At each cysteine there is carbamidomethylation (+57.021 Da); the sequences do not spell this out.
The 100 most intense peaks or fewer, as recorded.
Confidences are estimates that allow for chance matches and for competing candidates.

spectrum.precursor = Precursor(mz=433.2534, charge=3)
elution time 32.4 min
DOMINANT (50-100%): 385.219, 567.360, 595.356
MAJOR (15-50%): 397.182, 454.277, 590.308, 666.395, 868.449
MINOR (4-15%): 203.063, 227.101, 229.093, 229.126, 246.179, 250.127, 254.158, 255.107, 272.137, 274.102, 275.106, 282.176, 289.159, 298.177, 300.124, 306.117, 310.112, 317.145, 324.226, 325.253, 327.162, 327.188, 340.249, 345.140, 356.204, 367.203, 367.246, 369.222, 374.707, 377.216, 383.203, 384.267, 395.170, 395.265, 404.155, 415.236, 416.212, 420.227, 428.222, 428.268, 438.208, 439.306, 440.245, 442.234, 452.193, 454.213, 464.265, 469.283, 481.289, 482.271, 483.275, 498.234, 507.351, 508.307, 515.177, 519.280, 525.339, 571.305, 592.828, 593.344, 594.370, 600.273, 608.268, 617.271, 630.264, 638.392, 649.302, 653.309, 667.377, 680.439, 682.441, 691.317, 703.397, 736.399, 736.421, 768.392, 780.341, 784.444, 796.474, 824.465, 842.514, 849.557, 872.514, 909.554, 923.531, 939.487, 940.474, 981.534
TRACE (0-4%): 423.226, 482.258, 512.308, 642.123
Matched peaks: 246.179 [y2 +VK] | 519.280 [y5 +SDA] | 590.308 [y6 +A] | 703.397 [y7 +I] | 592.828 [y11++] | 385.219 [b3 +LDR] | 482.271 [b4 +P] | 595.356 [b5 +I] | 298.177 [b5++] | 981.534 [b9] | 367.203 [b3-H2O] | 464.265 [b4-H2O] | 454.277 [a4] | 567.360 [a5] | 274.102 [internal ASD] | 324.226 [internal PII] | 345.140 [internal ASDA] | 367.246 [internal RPI] | 395.265 [internal PIIA] | 275.106 [internal ASD M+1] | 483.275 [b4 M+1]
Shortlist: {"LDRPIIASDAVK": "99%"}
Modified residues: none | Cleavages seen: 8 of 11 | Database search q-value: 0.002 | Stretches of unproven order: D2-R3, S8-D9, V11-K12

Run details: Digest: trypsin. Measured on timsTOF Pro.